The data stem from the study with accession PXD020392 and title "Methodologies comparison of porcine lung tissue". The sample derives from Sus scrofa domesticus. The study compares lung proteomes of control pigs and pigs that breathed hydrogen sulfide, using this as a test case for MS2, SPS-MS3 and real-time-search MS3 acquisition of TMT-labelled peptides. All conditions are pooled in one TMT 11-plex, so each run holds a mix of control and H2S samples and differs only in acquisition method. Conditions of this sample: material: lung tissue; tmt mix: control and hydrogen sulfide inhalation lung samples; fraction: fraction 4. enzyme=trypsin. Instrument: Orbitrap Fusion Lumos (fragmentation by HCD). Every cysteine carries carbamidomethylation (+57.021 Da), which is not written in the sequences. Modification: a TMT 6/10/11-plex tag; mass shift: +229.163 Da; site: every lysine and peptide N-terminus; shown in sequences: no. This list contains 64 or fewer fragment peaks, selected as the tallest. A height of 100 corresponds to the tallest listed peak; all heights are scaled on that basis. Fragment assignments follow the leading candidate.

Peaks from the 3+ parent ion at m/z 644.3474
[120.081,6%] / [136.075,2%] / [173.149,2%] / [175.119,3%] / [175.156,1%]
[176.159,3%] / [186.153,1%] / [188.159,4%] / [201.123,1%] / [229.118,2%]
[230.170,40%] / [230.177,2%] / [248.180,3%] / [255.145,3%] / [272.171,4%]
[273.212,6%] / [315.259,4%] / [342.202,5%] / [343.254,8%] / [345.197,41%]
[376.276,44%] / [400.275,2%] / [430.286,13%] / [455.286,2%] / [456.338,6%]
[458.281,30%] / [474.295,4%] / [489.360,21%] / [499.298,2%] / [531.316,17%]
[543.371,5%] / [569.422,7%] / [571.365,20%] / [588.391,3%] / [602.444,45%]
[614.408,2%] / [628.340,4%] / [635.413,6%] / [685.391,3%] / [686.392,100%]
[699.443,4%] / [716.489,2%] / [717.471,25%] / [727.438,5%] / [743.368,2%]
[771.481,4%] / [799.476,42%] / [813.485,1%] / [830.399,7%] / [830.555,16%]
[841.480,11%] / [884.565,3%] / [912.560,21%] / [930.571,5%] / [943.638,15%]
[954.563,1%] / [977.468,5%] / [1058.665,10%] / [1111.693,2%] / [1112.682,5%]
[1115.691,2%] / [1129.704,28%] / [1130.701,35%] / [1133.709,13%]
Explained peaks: 175.119 [y1] | 272.171 [y2] | 499.298 [y4] | 628.340 [y5] | 743.368 [y6] | 830.399 [y7] | 977.468 [y8] | 343.254 [b1] | 474.295 [b2] | 531.316 [b3] | 727.438 [b5] | 841.480 [b6] | 954.563 [b7] | 255.145 [y2-NH3] | 315.259 [a1] | 699.443 [a5] | 813.485 [a6] | 120.081 [imm(F)] | 230.170 [intact tag]
Hits:
1. LMGPVNLFSDENIPR (prob. 90%)
Mods: only the fixed ones; Elemental formula: C83[13C]4H140N21[15N]O25S; Precursor error: +1.0 ppm; Matched intensity: 18%; Cleavages seen: 12 of 14; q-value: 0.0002